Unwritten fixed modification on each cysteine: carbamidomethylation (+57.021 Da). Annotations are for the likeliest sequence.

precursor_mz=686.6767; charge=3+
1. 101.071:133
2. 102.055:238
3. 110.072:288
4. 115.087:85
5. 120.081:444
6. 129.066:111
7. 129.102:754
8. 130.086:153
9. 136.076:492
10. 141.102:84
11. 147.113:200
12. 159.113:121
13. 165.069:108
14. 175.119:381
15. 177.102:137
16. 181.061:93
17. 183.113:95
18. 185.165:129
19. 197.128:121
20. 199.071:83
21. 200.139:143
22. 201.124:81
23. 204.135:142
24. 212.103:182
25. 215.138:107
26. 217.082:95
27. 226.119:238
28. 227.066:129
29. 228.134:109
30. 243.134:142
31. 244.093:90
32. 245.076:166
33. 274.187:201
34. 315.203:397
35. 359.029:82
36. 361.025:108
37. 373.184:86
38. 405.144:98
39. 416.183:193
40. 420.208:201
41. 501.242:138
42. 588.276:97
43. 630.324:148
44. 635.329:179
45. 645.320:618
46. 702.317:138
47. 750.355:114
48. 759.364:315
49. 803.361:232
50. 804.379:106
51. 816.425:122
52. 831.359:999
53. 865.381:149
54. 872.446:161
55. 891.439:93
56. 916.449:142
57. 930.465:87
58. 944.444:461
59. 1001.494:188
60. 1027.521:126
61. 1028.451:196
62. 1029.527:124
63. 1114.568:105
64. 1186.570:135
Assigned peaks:
147.113,y1 +K
204.135,y2 +G
420.208,y4 +SE
645.320,y6 +PQ
759.364,y7 +N
872.446,y8 +I
1001.494,y9 +E
1114.568,y10 +I
373.184,b3 +RDT
501.242,b4 +Q
588.276,b5 +S
702.317,b6 +N
831.359,b7 +E
416.183,b7^2+
944.444,b8 +L
1186.570,b10 +IE
129.102,y1-H2O
130.086,y1-NH3
803.361,a7
916.449,a8
101.071,imm(Q)
102.055,imm(E)
Leading candidate: RDTQSNELIEINPQSEGK (0.99)
Modified residues: none | Formula: C84H140N26O34 | Theoretical neutral mass: 2057.0025 Da | Error: +2.8 ppm | From protein: Collagen alpha-1(XVI) chain (COL16A1, Q07092) | Location: 256-273 | Protein's organism: Homo sapiens

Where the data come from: The analysed material came from Homo sapiens. Sample details: material: primary fibroblasts; treatment: interleukin 1-beta; extract: cytoplasmic fraction; method: Q Exactive, data-dependent, label-free. enzyme=trypsin. Fragmentation technique: HCD.